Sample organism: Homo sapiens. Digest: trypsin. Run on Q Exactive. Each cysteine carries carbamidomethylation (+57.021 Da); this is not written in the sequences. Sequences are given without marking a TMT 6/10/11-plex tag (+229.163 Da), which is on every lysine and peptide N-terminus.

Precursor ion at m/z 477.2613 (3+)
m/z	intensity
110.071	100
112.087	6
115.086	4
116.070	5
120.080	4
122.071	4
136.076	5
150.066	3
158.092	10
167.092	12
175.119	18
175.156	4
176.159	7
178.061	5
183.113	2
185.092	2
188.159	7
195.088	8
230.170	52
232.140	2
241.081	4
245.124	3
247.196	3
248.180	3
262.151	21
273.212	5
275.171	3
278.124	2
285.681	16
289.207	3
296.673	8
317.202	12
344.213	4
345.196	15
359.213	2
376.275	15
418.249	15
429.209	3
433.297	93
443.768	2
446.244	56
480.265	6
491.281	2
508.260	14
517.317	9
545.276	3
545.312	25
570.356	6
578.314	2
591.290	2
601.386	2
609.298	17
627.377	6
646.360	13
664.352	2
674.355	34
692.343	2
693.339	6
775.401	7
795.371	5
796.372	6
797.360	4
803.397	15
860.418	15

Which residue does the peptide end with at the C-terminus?
Residue: lysine (K).

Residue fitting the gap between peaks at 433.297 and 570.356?
The interval measures 137.059 and matches histidine (H), residue mass 137.059.

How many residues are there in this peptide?
Its length is 9 residues.

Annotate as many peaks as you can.
110.07: H immonium | 167.09: internal-GH-CO | 195.09: internal-GH | 230.17: tag ion | 285.68: y3 2+ | 289.21: a1 | 317.20: b1 | 376.28: y1 | 418.25: a2 | 433.30: y2 | 446.24: b2 | 517.32: a3 | 545.31: b3 | 570.36: y3 | 627.38: y4 | 646.36: a4 | 674.36: b4 | 775.40: a5 | 803.40: b5 | 860.42: b6

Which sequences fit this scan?
SEVEEGHGK (very high)

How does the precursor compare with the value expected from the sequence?
Using the theoretical m/z of 477.2611, one obtains an error of +0.4 ppm.

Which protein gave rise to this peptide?
Protein ITPRID2 (ITPRID2, P28290), residues 1192 to 1200.

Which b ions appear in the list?
b1, b2, b3, b4, b5 and b6.